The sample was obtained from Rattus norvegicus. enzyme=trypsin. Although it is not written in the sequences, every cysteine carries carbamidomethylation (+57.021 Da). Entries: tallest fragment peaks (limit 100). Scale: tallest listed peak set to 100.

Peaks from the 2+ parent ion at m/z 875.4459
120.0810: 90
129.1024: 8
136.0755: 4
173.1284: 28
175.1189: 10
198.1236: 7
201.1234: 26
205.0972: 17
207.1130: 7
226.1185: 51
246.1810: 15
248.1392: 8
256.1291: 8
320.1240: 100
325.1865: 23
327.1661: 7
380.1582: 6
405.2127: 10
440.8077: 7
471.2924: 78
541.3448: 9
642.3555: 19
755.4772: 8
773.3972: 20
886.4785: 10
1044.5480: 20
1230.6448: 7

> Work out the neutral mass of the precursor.
Take the m/z, subtract 1.00728, multiply what remains by 2, and you get 1748.877 Da.

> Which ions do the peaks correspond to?
y_2 = 246.1810 | y_4 = 471.2924 | y_6 = 642.3555 | y_7 = 773.3972 | y_8 = 886.4785 | y_10 = 1044.5480 | y_12 = 1230.6448 | b_2 = 205.0972 | b_3 = 320.1240 | y_1-18 = 129.1024 | int. LS-28 = 173.1284 | int. PQ-28 = 198.1236 | int. LS = 201.1234 | int. PQ = 226.1185 | int. PQV = 325.1865 | immonium F = 120.0810

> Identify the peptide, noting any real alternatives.
FGDLSSVSAIMGNPQVK, probability 99%